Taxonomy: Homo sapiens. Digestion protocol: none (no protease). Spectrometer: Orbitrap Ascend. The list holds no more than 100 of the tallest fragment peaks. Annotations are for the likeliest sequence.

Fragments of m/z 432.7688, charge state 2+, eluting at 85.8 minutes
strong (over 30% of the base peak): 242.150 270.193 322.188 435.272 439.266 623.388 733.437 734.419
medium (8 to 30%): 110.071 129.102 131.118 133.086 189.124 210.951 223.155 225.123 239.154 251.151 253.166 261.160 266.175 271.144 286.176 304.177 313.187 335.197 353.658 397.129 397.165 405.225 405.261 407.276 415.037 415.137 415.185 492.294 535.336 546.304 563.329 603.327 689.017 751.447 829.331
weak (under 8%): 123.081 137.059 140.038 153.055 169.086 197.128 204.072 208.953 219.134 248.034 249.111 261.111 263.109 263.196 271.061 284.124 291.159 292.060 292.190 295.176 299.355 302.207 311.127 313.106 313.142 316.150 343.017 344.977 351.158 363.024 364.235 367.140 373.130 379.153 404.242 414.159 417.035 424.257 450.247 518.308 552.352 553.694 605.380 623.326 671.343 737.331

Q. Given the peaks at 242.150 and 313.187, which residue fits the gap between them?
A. Delta = 71.037; match: alanine (A) (residue mass 71.037).

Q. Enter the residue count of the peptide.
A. 8 amino acid residues.

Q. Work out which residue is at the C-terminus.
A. L/I (leucine or isoleucine).

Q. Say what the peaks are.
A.
| m/z | ion |
|---|---|
| 189.124 | y_2 |
| 302.207 | y_3 |
| 439.266 | y_4 |
| 552.352 | y_5 |
| 623.388 | y_6 |
| 751.447 | y_7 |
| 242.150 | b_2 |
| 313.187 | b_3 |
| 563.329 | b_5 |
| 733.437 | b_7 |
| 734.419 | y_7-17 |
| 225.123 | b_2-17 |
| 295.176 | b_3-18 |
| 546.304 | b_5-17 |
| 535.336 | a_5 |
| 424.257 | precursor-17^2 |
| 322.188 | internal ALH |
| 364.235 | internal LHI |
| 435.272 | internal ALHI |
| 450.247 | internal QALH |
| 110.071 | imm(H) |

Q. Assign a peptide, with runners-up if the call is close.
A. LQALHIGL [firm, 99%]

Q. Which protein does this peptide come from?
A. Rho-associated protein kinase 2 (ROCK2, O75116), residues 1123 to 1130.

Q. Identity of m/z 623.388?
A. You are looking at y_6 at m/z 623.388, which corresponds to the last 6 residues (ALHIGL), charge 1+.

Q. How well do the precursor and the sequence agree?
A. Calc. m/z 432.7687, error +0.2 ppm.